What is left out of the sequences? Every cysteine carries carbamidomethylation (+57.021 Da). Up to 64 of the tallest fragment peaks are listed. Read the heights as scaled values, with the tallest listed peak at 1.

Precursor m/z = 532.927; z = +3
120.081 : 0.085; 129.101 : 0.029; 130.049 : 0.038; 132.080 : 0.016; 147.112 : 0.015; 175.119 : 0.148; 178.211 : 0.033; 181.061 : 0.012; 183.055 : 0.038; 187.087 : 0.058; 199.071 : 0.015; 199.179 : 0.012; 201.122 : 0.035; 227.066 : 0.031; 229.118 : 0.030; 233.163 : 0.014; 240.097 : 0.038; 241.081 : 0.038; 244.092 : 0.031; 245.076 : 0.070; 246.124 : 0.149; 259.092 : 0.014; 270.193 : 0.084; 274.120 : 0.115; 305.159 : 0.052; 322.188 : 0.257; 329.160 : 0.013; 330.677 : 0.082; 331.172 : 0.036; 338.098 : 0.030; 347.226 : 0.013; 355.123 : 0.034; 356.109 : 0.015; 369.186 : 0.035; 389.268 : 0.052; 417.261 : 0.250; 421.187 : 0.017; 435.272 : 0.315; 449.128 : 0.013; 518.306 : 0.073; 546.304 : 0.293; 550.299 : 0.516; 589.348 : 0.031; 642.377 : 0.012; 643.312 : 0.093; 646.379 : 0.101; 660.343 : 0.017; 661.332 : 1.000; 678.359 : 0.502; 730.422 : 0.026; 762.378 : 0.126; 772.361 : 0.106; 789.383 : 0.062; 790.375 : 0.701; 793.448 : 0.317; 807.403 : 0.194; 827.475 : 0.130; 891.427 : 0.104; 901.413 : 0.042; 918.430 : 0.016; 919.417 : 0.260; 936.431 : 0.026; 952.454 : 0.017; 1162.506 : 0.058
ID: RLFEDEEQDLFR
Match confidence: confident, 99%
Lower-ranked matches: n/a
Chemical formula: C70H105N19O24 | Theoretical neutral mass: 1595.7580 Da | Backbone bonds with an ion: 10 of 11 | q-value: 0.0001 | Observed mass: 1595.759 Da
Peaks accounted for:
- immonium F, 120.081
- y1, 175.119
- DL-28 internal, 201.122
- ED-18 internal, 227.066
- DL internal, 229.118
- EE-18 internal, 241.081
- QD internal, 244.092
- ED internal, 245.076
- EE internal, 259.092
- b2, 270.193
- y2-17, 305.159
- y2, 322.188
- y5-18(2+), 330.677
- b5(2+), 331.172
- a3, 389.268
- b3, 417.261
- y3, 435.272
- a4, 518.306
- b4, 546.304
- y4, 550.299
- y5-18, 660.343
- b5, 661.332
- y5, 678.359
- a6, 762.378
- b6-18, 772.361
- y6-18, 789.383
- b6, 790.375
- y6, 807.403
- a7, 891.427
- b7-18, 901.413
- y7-18, 918.430
- b7, 919.417
- b9, 1162.506

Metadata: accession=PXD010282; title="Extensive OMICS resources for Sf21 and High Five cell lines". Species listed for the study: Spodoptera frugiperda and Trichoplusia ni. Protein digestion was performed with trypsin. Charge deconvolution was applied to those fragments whose charge was readable.